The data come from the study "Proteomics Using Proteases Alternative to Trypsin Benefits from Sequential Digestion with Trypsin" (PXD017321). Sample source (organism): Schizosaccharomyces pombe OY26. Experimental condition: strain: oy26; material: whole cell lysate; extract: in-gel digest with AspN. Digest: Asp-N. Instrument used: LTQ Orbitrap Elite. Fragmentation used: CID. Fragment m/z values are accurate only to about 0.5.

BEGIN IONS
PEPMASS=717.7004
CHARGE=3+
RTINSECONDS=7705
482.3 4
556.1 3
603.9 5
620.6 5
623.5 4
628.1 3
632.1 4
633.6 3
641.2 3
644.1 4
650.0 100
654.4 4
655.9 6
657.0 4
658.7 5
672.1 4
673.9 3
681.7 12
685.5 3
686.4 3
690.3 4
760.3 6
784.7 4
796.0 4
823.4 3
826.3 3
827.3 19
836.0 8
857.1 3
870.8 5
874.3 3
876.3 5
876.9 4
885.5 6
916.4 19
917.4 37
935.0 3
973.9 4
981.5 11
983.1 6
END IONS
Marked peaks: y18 2+ at 983.1, b5 at 482.3, b17 2+ at 916.4
Leading candidate: DAPVVPDYYVESLAKLAETA, 0.90
PTMs: none; Formula: C98H151N21O33; Calculated mass: 2150.0783 Da; Precursor mass error: +0.5 ppm; Bond coverage: 3 of 19; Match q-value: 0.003; Observed mass: 2150.079 Da